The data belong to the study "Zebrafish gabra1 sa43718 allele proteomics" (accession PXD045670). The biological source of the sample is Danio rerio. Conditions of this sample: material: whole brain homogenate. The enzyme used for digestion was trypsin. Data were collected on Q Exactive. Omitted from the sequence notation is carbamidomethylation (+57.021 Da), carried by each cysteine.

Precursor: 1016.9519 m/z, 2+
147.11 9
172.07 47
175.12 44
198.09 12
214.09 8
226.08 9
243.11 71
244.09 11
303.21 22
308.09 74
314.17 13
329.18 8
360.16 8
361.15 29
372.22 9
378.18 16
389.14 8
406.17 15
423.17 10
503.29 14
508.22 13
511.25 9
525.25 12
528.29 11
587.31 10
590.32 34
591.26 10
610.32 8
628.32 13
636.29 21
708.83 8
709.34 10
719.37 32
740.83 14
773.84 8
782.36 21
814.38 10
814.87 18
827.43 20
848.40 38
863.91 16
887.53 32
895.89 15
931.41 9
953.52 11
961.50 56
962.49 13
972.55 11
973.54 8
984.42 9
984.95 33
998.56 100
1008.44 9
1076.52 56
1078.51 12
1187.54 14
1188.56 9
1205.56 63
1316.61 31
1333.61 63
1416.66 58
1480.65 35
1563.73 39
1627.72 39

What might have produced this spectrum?
GNAYFM(+15.99)QEDLEESAERK, probability 0.99

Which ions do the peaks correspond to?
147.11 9 y1
172.07 47 b2
175.12 44 ?
198.09 12 ?
214.09 8 ?
226.08 9 b3-NH3
243.11 71 b3
244.09 11 ?
303.21 22 y2
308.09 74 ?
314.17 13 ?
329.18 8 ?
360.16 8 ?
361.15 29 ?
372.22 9 ?
378.18 16 a4
389.14 8 b4-NH3
406.17 15 b4
423.17 10 int. FM(+15.99)Q
503.29 14 y4
508.22 13 ?
511.25 9 ?
525.25 12 ?
528.29 11 ?
587.31 10 ?
590.32 34 y5
591.26 10 ?
610.32 8 ?
628.32 13 ?
636.29 21 ?
708.83 8 y12-CH4SO(2+)
709.34 10 y12-CH4SO(2+) M+1
719.37 32 y6
740.83 14 y12(2+)
773.84 8 ?
782.36 21 y13-CH4SO(2+)
814.38 10 y13(2+)
814.87 18 y13(2+) M+1
827.43 20 ?
848.40 38 y7
863.91 16 ?
887.53 32 ?
895.89 15 y14(2+)
931.41 9 y15(2+)
953.52 11 ?
961.50 56 y8
962.49 13 ?
972.55 11 ?
973.54 8 ?
984.42 9 ?
984.95 33 prec-CH4SO(2+)
998.56 100 ?
1008.44 9 prec-NH3(2+)
1076.52 56 y9
1078.51 12 ?
1187.54 14 y10-H2O
1188.56 9 y10-NH3
1205.56 63 y10
1316.61 31 y11-NH3
1333.61 63 y11
1416.66 58 y12-CH4SO
1480.65 35 y12
1563.73 39 y13-CH4SO
1627.72 39 y13